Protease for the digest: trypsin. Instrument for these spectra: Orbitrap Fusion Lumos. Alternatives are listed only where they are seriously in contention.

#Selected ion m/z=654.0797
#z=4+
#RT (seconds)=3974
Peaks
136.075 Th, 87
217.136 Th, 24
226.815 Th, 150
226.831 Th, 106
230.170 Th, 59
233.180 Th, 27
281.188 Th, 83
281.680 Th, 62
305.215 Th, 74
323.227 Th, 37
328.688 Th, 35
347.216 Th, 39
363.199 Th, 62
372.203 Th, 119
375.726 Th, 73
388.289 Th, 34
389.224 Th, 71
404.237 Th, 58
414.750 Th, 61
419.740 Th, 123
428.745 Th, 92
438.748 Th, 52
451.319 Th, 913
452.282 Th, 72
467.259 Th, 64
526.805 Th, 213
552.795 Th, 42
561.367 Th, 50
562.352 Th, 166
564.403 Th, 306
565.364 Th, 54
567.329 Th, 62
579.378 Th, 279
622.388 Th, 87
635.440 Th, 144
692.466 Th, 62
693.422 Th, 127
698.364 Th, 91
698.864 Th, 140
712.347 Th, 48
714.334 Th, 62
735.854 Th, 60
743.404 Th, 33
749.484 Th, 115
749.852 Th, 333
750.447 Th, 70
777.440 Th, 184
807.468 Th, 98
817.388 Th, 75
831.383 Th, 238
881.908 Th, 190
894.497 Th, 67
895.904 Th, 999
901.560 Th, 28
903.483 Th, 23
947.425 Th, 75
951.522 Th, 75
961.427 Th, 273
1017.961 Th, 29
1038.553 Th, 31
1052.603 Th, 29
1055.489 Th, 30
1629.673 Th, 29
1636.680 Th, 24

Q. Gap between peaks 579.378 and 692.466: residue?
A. The residue matching the gap of 113.088 is leucine or isoleucine (L/I), residue mass 113.084.

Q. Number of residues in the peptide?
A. 16 residues.

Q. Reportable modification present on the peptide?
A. Yes, it has a TMTpro tag on the N-terminus and a TMTpro tag on K16.

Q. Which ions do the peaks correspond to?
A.
y1 451.32
y2 579.38
y3 692.47
b3 712.35
b6 1055.49
b9^2 714.33
b10^2 749.85
b11^2 831.38
b12^2 895.90
b13^2 961.43
b14^2 1017.96
y2-H2O 561.37
y2-NH3 562.35
y2-NH3^2 281.68
immonium Y 136.08
whole tag 305.22

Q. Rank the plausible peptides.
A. (+304.21)-YEDEVDRESAYEMLQK(+304.21)
Certainty: secure, 99%
Other candidates: none in contention
Probable second peptide in the scan: (+304.21)-FLGAGGSGSTANAIK(+304.21)/3 at m/z 653.71, with y2 564.40, b2 565.36, b3 622.39, y3 635.44, b4 693.42, y4 749.48, b5 750.45, b6 807.47, b7 894.50, b8 951.52, b9 1038.55